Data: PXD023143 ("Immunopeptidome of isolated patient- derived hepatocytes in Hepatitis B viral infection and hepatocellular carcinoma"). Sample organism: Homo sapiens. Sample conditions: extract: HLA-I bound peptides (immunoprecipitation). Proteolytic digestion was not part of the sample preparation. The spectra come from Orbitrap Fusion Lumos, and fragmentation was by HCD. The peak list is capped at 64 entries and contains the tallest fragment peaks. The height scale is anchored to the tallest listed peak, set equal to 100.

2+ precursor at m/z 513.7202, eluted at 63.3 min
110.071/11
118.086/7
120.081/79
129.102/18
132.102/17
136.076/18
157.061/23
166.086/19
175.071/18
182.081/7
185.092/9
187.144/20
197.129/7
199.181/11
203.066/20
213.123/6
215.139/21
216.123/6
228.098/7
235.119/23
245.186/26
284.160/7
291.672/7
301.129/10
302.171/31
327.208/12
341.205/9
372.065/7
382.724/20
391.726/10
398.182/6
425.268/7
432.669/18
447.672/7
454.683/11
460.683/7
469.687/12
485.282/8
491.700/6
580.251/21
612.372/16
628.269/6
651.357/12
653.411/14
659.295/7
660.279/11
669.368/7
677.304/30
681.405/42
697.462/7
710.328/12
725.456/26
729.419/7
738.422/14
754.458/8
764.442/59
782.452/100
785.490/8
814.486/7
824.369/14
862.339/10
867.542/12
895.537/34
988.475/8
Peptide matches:
1. SDFPHYNF (0.98)
Formula: C49H59N11O14; Theoretical neutral mass: 1025.4243 Da; Error: +1.5 ppm; Backbone bonds with an ion: 4 of 7; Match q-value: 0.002; Protein match: RING finger protein 24 (RNF24, Q9Y225); Organism: Homo sapiens; Observed mass: 1025.426 Da
Annotated peaks:
110.071/11 = Imm-H
118.086/7 = none
120.081/79 = Imm-F
129.102/18 = none
132.102/17 = none
136.076/18 = Imm-Y
157.061/23 = none
166.086/19 = y_1
175.071/18 = a_2
182.081/7 = none
185.092/9 = none
187.144/20 = none
197.129/7 = none
199.181/11 = none
203.066/20 = b_2
213.123/6 = none
215.139/21 = none
216.123/6 = none
228.098/7 = none
235.119/23 = none
245.186/26 = none
284.160/7 = none
291.672/7 = none
301.129/10 = none
302.171/31 = none
327.208/12 = none
341.205/9 = none
372.065/7 = none
382.724/20 = none
391.726/10 = none
398.182/6 = internal PHY
425.268/7 = none
432.669/18 = none
447.672/7 = none
454.683/11 = none
460.683/7 = none
469.687/12 = none
485.282/8 = none
491.700/6 = none
580.251/21 = y_4
612.372/16 = none
628.269/6 = none
651.357/12 = none
653.411/14 = none
659.295/7 = none
660.279/11 = y_5-NH3
669.368/7 = none
677.304/30 = y_5
681.405/42 = none
697.462/7 = none
710.328/12 = none
725.456/26 = none
729.419/7 = none
738.422/14 = none
754.458/8 = none
764.442/59 = none
782.452/100 = none
785.490/8 = none
814.486/7 = none
824.369/14 = y_6
862.339/10 = none
867.542/12 = none
895.537/34 = none
988.475/8 = none
Looks chimeric with: IQRSPVTLL (2+), giving 132.102: y_1 | 245.186: y_2 | 485.282: b_4 | 681.405: b_6 | 782.452: b_7 | 785.490: y_7 | 895.537: b_8